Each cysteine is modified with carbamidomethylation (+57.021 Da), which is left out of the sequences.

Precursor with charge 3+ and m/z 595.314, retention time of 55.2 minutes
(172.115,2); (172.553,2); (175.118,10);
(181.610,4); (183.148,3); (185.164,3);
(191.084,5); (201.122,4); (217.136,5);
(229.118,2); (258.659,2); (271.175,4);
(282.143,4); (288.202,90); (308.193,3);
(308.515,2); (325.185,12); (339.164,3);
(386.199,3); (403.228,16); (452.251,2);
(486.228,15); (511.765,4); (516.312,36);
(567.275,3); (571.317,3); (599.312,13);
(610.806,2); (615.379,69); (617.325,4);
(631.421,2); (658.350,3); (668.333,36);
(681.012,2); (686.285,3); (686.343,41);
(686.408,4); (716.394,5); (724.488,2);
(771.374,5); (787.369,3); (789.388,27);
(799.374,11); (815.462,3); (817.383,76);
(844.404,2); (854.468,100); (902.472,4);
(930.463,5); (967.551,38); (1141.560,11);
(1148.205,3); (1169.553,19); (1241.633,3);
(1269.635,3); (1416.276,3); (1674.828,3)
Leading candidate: ERAEISMLE[-18.0106]GAVLDIR
Estimated confidence: 85%
Runners-up: other 15%
Theoretical neutral mass: 1782.9298 Da
Intensity explained: 87%
Bond coverage: 10 of 15
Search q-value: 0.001
Organism: Schistosoma japonicum
Observed mass: 1782.920 Da
Identified fragments: 175.118 y1 | 201.122 int IS | 229.118 int LD | 258.659 y4 2+ | 271.175 y2-NH3 | 282.143 int LE[-18.0106]G | 288.202 y2 | 308.193 y5 2+ | 339.164 int E[-18.0106]GAV | 386.199 y3-NH3 | 403.228 y3 | 486.228 b4 | 516.312 y4 | 571.317 a5 | 599.312 b5 | 615.379 y5 | 658.350 a6 | 668.333 b6-H2O | 686.343 b6 | 789.388 a7 | 799.374 b7-H2O | 817.383 b7 | 854.468 y8 | 902.472 a8 | 930.463 b8 | 967.551 y9 | 1141.560 a11 | 1169.553 b11

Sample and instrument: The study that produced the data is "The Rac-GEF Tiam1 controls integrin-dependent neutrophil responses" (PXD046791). The analysed material came from Mus musculus. The study asks how the Rac-GEF Tiam1 controls neutrophil adhesion, migration and effector responses. Proteins binding nucleotide-free GST-Rac1-G15A were pulled down from fMLP-stimulated wild type and Tiam1 knockout mouse neutrophils and identified by mass spectrometry. Sample details: material: neutrophils; treatment: fMLP; bait GST-Rac1-G15A; extract: GST-Rac1-G15A pull-down, high-pH reversed-phase fractions. Enzyme: trypsin. The measurements used Orbitrap Fusion Lumos as the mass spectrometer and HCD for fragmentation.